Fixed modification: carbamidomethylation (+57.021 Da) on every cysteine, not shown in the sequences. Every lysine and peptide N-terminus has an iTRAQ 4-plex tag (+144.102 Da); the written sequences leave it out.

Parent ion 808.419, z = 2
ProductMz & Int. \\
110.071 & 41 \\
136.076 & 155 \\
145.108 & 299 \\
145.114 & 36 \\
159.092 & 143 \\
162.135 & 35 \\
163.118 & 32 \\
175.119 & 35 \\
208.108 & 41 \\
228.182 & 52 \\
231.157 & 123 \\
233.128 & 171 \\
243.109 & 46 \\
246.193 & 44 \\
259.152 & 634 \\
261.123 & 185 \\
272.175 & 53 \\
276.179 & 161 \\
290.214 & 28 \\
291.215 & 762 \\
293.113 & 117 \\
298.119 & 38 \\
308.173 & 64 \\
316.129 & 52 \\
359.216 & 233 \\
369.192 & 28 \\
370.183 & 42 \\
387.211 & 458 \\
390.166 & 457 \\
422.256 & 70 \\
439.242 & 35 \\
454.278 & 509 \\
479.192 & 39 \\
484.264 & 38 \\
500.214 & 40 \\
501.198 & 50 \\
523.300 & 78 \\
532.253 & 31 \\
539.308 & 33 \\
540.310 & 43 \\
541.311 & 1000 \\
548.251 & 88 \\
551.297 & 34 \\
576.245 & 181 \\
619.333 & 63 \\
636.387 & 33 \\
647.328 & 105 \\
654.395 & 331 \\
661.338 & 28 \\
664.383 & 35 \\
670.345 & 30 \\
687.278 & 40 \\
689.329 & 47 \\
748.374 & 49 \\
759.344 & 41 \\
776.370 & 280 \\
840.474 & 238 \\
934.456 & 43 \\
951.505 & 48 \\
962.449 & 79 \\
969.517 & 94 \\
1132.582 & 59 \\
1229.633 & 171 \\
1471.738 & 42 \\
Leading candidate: NQPYEWISYK
Probability: 99%
Mods: only the fixed ones
Matched intensity: 85%
Bonds covered: 9 of 9
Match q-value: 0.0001
From protein: Long-chain-fatty-acid--CoA ligase 1 (Acsl1, P41216)
Peptide ends: one end was not made by the enzyme
Fragment ions: 291.215 [y1], 454.278 [y2], 541.311 [y3], 654.395 [y4], 840.474 [y5], 969.517 [y6], 1132.582 [y7], 1229.633 [y8], 259.152 [b1], 387.211 [b2], 484.264 [b3], 647.328 [b4], 776.370 [b5], 962.449 [b6], 523.300 [y3-H2O], 636.387 [y4-H2O], 951.505 [y6-H2O], 670.345 [y9-H2O(2+)], 370.183 [b2-NH3], 759.344 [b5-NH3], 231.157 [a1], 359.216 [a2], 619.333 [a4], 748.374 [a5], 934.456 [a6], 233.128 [PY-CO internal], 261.123 [PY internal], 293.113 [YE internal], 298.119 [EW-H2O internal], 316.129 [EW internal], 390.166 [PYE internal], 479.192 [YEW internal], 576.245 [PYEW internal], 689.329 [PYEWI internal], 136.076 [imm. Y], 159.092 [imm. W], 145.108 [tag ion]

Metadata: Sample from Mus musculus. The sample: material: sperm; itraq mix: Cmtm4 knockout and wild type. The enzyme used for digestion was trypsin. Recorded on Q Exactive.